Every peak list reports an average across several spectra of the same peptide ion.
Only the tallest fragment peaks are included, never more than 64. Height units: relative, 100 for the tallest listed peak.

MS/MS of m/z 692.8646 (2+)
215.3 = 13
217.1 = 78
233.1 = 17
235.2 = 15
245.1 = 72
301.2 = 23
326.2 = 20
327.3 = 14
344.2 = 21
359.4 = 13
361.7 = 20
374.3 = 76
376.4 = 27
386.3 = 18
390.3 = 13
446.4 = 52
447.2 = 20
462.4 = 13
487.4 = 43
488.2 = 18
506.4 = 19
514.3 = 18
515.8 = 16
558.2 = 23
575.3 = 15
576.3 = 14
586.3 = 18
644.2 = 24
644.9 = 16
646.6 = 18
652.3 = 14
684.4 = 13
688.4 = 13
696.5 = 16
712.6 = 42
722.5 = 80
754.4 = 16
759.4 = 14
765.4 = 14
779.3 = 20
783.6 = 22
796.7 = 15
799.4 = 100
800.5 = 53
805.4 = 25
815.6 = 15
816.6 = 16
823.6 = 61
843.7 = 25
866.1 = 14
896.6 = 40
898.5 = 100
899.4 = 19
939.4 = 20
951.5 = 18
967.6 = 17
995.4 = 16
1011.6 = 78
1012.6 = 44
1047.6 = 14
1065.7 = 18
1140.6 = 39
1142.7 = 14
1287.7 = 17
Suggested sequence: PFELVSHEGLTR
Confidence: very strong, 99%
Monoisotopic mass: 1383.7147 Da
Intensity explained: 49%
Bonds covered: 8 of 11
Order taken from the database: G9-R12
Labelled peaks:
217.1: a2
245.1: b2
374.3: b3
446.4: y4
487.4: b4
506.4: y9^2
575.3: y5
586.3: b5
712.6: y6
799.4: y7
800.5: y7 isotope
898.5: y8
899.4: y8 isotope
939.4: b8
1011.6: y9
1012.6: y9 isotope
1140.6: y10
1287.7: y11

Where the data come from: This one is from Escherichia coli. The fragmentation method was HCD. Expect fragment mass errors of up to 0.5 m/z.